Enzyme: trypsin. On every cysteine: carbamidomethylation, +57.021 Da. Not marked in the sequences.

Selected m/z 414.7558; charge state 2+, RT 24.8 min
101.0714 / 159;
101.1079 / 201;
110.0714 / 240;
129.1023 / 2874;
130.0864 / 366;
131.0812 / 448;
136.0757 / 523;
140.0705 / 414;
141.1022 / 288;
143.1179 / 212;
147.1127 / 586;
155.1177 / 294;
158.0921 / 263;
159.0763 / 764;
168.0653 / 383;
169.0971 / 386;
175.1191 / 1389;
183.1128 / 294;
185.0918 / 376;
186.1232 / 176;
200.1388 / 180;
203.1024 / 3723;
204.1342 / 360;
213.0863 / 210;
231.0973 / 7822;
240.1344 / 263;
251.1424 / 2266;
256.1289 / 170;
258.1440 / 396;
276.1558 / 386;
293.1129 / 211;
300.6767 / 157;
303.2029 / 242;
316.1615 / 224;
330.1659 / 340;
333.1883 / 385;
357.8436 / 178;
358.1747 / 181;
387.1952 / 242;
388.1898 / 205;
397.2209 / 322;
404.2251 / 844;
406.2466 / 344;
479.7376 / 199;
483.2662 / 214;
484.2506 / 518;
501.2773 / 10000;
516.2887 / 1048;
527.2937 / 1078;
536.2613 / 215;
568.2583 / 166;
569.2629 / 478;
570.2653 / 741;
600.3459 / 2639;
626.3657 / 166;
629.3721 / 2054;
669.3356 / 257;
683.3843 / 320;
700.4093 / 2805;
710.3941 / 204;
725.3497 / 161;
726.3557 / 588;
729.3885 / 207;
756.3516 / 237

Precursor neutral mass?
827.497 Da, i.e. (m/z − 1.00728) × 2.

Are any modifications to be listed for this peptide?
None.

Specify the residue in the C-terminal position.
R, arginine.

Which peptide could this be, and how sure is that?
KALGNGLR - 0.98

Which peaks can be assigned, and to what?
- 700.4093: y7
- 629.3721: y6
- 175.1191: y1
- 516.2887: y5
- 406.2466: prec-NH3^2
- 683.3843: y7-NH3
- 183.1128: b2-NH3
- 158.0921: y1-NH3
- 101.1079: a1
- 200.1388: b2
Another precursor seems to contribute: TEVPASAR (2+, m/z 415.72): b2 231.0973, b3 330.1659, y3 333.1883, y4 404.2251, y5 501.2773, y6 600.3459, y7 729.3885